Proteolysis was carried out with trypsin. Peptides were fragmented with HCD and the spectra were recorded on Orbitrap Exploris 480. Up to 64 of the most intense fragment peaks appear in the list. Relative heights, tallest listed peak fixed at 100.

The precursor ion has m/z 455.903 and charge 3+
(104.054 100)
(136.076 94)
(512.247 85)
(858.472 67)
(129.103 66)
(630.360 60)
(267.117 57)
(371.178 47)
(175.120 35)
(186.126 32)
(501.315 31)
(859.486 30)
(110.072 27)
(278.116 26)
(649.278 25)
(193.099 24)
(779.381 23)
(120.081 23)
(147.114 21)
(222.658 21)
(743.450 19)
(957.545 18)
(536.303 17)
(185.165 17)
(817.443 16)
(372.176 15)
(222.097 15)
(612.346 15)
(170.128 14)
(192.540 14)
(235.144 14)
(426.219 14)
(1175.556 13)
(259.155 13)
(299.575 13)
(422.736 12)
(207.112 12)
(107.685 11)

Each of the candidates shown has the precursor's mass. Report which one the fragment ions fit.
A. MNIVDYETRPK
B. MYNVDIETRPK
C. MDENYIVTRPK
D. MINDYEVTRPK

B fits best.

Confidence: 99%
Assigned peaks: 104.05: imm(M) | 136.08: imm(Y) | 858.47: y7 | 129.10: y1-H2O | 630.36: y5 | 267.12: a2 | 501.32: y4 | 278.12: YN internal | 147.11: y1 | 743.45: y6 | 957.55: y8 | 536.30: y9^2 | 612.35: y5-H2O